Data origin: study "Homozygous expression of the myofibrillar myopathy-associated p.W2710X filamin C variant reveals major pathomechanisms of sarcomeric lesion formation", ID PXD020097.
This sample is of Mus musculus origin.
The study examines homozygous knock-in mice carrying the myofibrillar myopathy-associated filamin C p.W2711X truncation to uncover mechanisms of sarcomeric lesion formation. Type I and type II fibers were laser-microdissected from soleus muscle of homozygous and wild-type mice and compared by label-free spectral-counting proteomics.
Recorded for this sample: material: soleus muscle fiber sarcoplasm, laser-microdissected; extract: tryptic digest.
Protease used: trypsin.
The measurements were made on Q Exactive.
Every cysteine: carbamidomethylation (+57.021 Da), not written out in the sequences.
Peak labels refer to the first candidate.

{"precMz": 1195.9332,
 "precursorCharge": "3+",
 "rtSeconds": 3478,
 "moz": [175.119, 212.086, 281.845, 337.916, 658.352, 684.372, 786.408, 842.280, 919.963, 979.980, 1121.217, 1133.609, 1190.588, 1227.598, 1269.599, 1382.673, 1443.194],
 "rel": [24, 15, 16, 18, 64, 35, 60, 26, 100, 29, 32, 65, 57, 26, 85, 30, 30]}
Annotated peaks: y1 at 175.119 | y6 at 658.352 | y7 at 786.408 | y11 at 1269.599 | y12 at 1382.673 | b6 at 684.372 | b10 at 1133.609 | y27-NH3++ at 1443.194 | b19-H2O++ at 979.980
Assignment: KPPVFDQHLAPVTASEGDSVQLSCHVQGSEPIR (60%)